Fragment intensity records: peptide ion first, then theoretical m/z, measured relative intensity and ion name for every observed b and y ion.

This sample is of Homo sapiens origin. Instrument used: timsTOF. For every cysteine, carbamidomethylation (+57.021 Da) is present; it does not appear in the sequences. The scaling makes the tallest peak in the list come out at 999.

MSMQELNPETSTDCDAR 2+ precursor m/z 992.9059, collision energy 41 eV
521.214	854	y4
607.221	546	b5
636.241	279	y5
720.305	563	b6
824.320	645	y7
834.348	999	b7
1151.463	470	y10

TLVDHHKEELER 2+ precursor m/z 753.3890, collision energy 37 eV
429.234	436	b4
703.352	999	b6
803.426	788	y6
940.485	647	y7
1202.616	520	b10

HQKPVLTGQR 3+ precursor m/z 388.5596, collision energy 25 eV
246.140	168	b4^2
266.125	136	b2
303.178	99	y2
352.216	170	b6^2
360.199	170	y3
385.730	79	y7^2
394.220	73	b3
449.777	135	y8^2
461.247	999	y4
491.272	60	b4
495.280	111	b9^2
574.331	579	y5
590.341	55	b5
673.399	177	y6
703.425	33	b6
770.452	178	y7

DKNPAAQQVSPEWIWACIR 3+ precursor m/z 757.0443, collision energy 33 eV
353.179	401	y5^2
358.172	509	b3
363.182	369	b7^2
427.212	303	b8^2
448.234	299	y3
455.225	443	b4
476.746	275	b9^2
502.760	616	y7^2
519.271	686	y4
520.262	882	b10^2
526.262	177	b5
568.788	430	b11^2
597.299	392	b6
615.808	999	y9^2
633.310	243	b12^2
659.324	583	y10^2
705.350	574	y5
725.358	345	b7
726.349	388	b13^2
782.891	616	b14^2
818.434	331	y6
853.416	238	b8
872.435	420	y14^2
875.931	378	b15^2
907.954	373	y15^2
911.450	331	b16^2
952.485	187	b9
1004.513	373	y7
1039.517	327	b10
1077.549	233	y18^2
1230.609	331	y9
1265.612	159	b12
1317.641	252	y10
1451.691	215	b13

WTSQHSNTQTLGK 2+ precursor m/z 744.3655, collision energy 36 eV
288.134	521	b2
317.218	999	y3
418.266	273	y4
503.225	416	b4
546.325	304	y5
640.284	465	b5
647.372	267	y6
727.316	205	b6
761.415	267	y7
841.359	502	b7
848.447	391	y8
942.406	192	b8
985.506	502	y9
1070.465	751	b9
1113.565	428	y10
1171.513	267	b10
1200.597	310	y11
1284.597	509	b11
1301.644	329	y12

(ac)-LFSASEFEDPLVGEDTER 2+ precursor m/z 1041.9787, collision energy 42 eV
303.170	455	b2
390.202	414	b3
461.239	692	b4
520.236	395	y4
548.271	428	b5
649.279	418	y5
677.314	622	b6
706.300	999	y6
805.369	195	y7
824.383	242	b7
918.453	260	y8
953.425	372	b8
1015.505	270	y9
1068.452	270	b9
1130.532	358	y10
1165.505	274	b10
1259.575	153	y11
1377.657	163	b12
1406.643	367	y12
1434.679	242	b13
1563.721	218	b14
1622.718	195	y14

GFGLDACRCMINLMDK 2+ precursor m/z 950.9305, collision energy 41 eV
262.119	897	b3
375.203	316	b4
490.230	999	b5
721.297	751	b7
877.398	871	b8
1037.429	359	b9
1395.597	615	b12
1411.631	307	y11
1526.658	265	y12

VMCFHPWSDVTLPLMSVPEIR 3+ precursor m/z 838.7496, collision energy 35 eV
288.203	149	y2
391.147	311	b3
514.298	406	y4
521.292	999	y9^2
538.215	224	b4
577.834	373	y10^2
580.736	373	b9^2
613.367	444	y5
628.358	249	y11^2
630.270	559	b10^2
675.274	270	b5
680.794	406	b11^2
700.399	498	y6
737.336	423	b12^2
772.327	182	b6
785.863	390	b13^2
831.439	452	y7
842.405	431	b14^2
907.925	294	b15^2
944.523	344	y8
958.406	299	b7
989.017	299	y17^2
1041.576	709	y9
1049.502	104	b18^2
1142.566	278	y19^2
1160.465	120	b9
1208.087	216	y20^2
1255.708	257	y11
1259.534	170	b10
1360.581	199	b11
1473.665	278	b12
1570.718	137	b13

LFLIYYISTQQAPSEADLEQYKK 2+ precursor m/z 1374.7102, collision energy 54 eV
438.271	895	y3
487.328	443	b4
566.330	999	y4
695.372	764	y5
813.455	400	b6
1370.735	330	b11

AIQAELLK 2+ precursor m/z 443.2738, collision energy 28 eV
260.197	236	y2
313.187	161	b3
373.281	136	y3
502.324	154	y4
513.267	172	b5
573.361	251	y5
701.419	999	y6
814.503	113	y7

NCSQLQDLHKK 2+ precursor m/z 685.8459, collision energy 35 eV
275.081	532	b2
275.208	526	y2
412.267	371	y3
490.171	497	b4
525.351	347	y4
603.255	311	b5
640.378	305	y5
768.436	174	y6
846.341	221	b7
881.520	275	y7
1009.579	239	y8
1096.484	377	b9
1096.611	999	y9
1224.579	293	b10

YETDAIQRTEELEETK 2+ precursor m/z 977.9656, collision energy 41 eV
619.330	592	y5
748.372	796	y6
821.368	292	b7
977.469	424	b8
978.463	999	y8
1207.559	177	b10

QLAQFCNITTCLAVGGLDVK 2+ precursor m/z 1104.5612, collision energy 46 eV
246.181	436	y2
313.187	836	b3
361.208	718	y3
441.246	790	b4
474.292	536	y4
531.314	672	y5
588.314	554	b5
588.335	481	y6
687.404	718	y7
748.345	354	b6
758.441	327	y8
862.388	527	b7
871.525	318	y9
975.472	908	b8
1031.555	999	y10
1076.519	490	b9
1132.603	699	y11
1233.651	327	y12
1337.598	400	b11
1450.682	354	b12
1521.719	209	b13
1620.808	563	y15

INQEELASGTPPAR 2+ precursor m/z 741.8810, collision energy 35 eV
343.209	288	y3
356.193	581	b3
440.262	999	y4
485.235	717	b4
541.309	489	y5
598.331	576	y6
614.278	879	b5
685.363	771	y7
727.362	315	b6
756.400	852	y8
798.399	554	b7
869.484	722	y9
942.453	293	b9
998.527	706	y10
1043.500	554	b10
1127.569	157	y11